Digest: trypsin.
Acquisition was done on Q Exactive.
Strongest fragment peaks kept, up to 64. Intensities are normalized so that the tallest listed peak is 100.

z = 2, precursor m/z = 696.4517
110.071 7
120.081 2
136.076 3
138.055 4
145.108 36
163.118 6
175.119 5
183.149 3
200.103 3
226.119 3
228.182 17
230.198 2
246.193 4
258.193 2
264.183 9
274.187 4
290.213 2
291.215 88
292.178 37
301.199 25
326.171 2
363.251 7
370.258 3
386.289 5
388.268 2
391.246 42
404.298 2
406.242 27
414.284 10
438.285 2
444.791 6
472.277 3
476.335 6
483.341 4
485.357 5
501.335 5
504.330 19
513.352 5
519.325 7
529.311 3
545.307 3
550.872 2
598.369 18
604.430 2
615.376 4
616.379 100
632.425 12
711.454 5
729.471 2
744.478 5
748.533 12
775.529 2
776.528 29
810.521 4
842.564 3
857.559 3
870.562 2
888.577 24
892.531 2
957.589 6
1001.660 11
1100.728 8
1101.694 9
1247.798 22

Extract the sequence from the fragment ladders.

Precursor at m/z 696.4517 and 2+, hence neutral mass 1390.889 Da.

y series, C-terminal residue first, counted from water plus a proton (19.018):
y1 291.215: +272.197 = K(+144.10)
y2 406.242: +115.027 = D
y3 519.325: +113.083 = L/I
y4 616.379: +97.054 = P
y5 888.577: +272.198 = K(+144.10)
y6 1001.660: +113.083 = L/I
y7 1100.728: +99.068 = V
From: last y ion; to: whole peptide (MH+); difference: 291.17 = F with the terminal +144.10

b-ion series, N-terminus onward, starting at 1.007 (a proton):
b1 292.178: +291.171 = F with the terminal +144.10
b2 391.246: +99.068 = V
b3 504.330: +113.084 = L/I
b4 776.528: +272.198 = K(+144.10)
b? 1101.694: +325.166 = unidentified residues
From the end of the b ladder to the whole peptide (MH+, less water): 272.19 = K(+144.10)

The match is (itraq4)-FVIK(itraq4)PIDK(itraq4) (calculated mass 1390.891 Da). The masses do not tell L from I, so that choice is not read from the ladders.

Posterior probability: 99%
Peak annotations: {"Imm-F": 120.08, "tag ion": 145.11, "a1": 264.18, "y1-NH3": 274.19, "y1": 291.22, "b1": 292.18, "int(PID)": 326.17, "a2": 363.25, "int(K(itraq4)P)": 370.26, "int(IK(itraq4))": 386.29, "b2": 391.25, "y2": 406.24, "y5++": 444.79, "a3": 476.34, "int(IK(itraq4)P)": 483.34, "int(VIK(itraq4))": 485.36, "y6++": 501.34, "b3": 504.33, "y3": 519.33, "y7++": 550.87, "y4-H2O": 598.37, "y4": 616.38, "a4": 748.53, "b4": 776.53, "y5-H2O": 870.56, "y5": 888.58, "y6": 1001.66, "y7": 1100.73, "b7": 1101.69}